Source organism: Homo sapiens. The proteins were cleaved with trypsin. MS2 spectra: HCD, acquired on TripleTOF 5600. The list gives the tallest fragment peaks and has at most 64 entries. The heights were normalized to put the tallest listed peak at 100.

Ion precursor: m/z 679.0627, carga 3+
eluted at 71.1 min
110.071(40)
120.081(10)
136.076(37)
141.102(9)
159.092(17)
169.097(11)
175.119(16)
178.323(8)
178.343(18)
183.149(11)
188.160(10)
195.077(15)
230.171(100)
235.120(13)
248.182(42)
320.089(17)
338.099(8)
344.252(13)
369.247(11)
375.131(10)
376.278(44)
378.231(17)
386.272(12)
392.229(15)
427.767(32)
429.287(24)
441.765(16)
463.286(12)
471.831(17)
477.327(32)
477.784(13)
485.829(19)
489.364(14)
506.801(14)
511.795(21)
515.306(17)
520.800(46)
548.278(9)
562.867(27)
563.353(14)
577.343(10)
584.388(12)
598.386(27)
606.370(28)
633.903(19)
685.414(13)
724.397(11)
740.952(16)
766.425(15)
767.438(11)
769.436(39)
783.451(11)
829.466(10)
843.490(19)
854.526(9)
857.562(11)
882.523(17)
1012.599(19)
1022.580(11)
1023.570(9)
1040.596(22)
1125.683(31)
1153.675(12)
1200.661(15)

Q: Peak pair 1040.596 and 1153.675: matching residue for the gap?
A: The distance between the peaks is 113.079, which fits the residue mass of leucine or isoleucine (L/I), 113.084.

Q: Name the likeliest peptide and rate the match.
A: (+229.16)-RPWNVASLIYETK(+229.16) [0.99]

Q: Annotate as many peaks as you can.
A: imm(Y) = 136.08; imm(W) = 159.09; tag ion = 230.17; y1 = 376.28; b1 = 386.27; b4^2 = 392.23; b5^2 = 441.77; y2 = 477.33; b7-18^2 = 511.80; b7^2 = 520.80; b8^2 = 577.34; y3 = 606.37; b4-17 = 766.43; y4 = 769.44; b4 = 783.45; a5 = 854.53; b5 = 882.52; a7 = 1012.60; b7-18 = 1022.58; b7-17 = 1023.57; b7 = 1040.60; a8 = 1125.68; b8 = 1153.68